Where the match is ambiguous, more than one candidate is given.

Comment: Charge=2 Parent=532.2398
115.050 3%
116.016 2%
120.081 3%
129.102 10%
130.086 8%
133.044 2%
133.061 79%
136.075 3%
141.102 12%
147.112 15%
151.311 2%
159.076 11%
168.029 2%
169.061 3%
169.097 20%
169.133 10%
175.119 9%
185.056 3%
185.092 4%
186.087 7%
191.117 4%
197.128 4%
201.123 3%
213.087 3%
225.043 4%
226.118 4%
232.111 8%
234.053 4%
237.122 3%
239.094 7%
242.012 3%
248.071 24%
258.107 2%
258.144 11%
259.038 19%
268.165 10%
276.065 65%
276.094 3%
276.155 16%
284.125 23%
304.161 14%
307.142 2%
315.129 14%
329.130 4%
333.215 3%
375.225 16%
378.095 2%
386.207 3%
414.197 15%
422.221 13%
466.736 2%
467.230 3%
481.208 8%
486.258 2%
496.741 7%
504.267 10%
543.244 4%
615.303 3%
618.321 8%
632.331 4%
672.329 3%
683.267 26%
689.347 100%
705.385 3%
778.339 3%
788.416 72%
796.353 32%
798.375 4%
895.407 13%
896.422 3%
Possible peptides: {"DC(+57.02)VGQEVEK": "almost certain"}
Formula: C42H70N12O18S | Precursor mass error: -0.1 ppm | Explained intensity: 48% | Precursor neutral mass: 1062.465 Da | Order taken from the database: D1-C2
Ions assigned: 689.347 -> y6 | 788.416 -> y7 | 276.065 -> b2 | 248.071 -> a2 | 375.225 -> y3 | 276.155 -> y2 | 414.197 -> internal-VGQE | 147.112 -> y1 | 315.129 -> internal-GQE | 258.144 -> y2-H2O | 504.267 -> y4 | 129.102 -> y1-H2O | 130.086 -> y1-NH3 | 186.087 -> internal-GQ | 632.331 -> y5 | 615.303 -> y5-NH3 | 486.258 -> y4-H2O | 133.044 -> Imm-C(cam) | 258.107 -> internal-QE

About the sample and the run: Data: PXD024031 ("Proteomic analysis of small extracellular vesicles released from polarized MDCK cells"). The sample is from Canis lupus familiaris. Serum-free media cleared by stepwise centrifugation and 0.22 µm filtration; sEVs pelleted by ultracentrifugation (P100); TCA precipitation; DTT/iodoacetic acid; trypsin; SCX and C18 tip cleanup; EASY-nLC 1200 with Q Exactive Plus, data-dependent MS/MS. Sample details: strain: MDCK; material: small extracellular vesicles (100,000 g pellet) from conditioned medium; medium: culture medium without fetal bovine serum. Peptides were generated by digestion with trypsin.